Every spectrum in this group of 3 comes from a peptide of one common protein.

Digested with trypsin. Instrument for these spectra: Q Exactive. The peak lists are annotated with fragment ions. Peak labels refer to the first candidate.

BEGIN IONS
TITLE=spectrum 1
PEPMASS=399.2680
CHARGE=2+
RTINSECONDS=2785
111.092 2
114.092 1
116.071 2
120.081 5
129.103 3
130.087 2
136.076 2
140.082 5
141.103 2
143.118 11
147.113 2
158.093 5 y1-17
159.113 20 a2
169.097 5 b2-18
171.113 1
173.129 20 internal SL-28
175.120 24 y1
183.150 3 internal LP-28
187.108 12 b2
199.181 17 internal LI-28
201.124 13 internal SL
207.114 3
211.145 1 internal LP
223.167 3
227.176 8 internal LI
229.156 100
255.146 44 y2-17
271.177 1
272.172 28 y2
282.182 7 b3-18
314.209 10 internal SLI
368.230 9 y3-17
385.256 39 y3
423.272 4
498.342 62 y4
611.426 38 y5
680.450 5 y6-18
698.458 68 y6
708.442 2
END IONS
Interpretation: VSLILPR
Estimated confidence: firm, 99%

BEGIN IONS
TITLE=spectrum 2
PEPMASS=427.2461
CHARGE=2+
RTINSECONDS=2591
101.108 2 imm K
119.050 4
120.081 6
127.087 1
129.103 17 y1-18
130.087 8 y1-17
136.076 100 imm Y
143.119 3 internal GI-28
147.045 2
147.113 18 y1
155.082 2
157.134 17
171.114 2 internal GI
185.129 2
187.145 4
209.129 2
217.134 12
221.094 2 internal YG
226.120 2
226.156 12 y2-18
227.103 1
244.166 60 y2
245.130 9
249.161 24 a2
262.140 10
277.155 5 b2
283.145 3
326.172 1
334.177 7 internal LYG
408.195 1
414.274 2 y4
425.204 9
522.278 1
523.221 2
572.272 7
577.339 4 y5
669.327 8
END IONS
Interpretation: YLYGIPK
Estimated confidence: good, 95%

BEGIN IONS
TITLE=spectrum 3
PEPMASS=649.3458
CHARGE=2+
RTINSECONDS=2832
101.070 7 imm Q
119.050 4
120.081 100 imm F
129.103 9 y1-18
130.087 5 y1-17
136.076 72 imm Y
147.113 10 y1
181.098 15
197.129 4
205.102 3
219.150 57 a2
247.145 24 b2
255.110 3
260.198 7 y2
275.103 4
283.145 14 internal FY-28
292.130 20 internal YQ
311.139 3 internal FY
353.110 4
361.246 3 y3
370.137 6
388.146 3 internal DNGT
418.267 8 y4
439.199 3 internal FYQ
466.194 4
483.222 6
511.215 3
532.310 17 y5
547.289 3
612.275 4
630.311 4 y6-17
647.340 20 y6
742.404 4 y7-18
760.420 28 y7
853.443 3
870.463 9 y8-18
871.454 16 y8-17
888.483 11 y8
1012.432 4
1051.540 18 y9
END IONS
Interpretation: VFYQIDNGTIK
Estimated confidence: firm, 99%

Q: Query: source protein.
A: Ig-like domain-containing protein (HMPREF9195_00750, A0AA87TFF9, Treponema medium).

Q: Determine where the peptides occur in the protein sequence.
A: VSLILPR (524-530), VFYQIDNGTIK (649-659), YLYGIPK (1155-1161).

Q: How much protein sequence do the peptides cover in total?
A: Residues covered: 25; residues in the protein: 1334; coverage: 2%.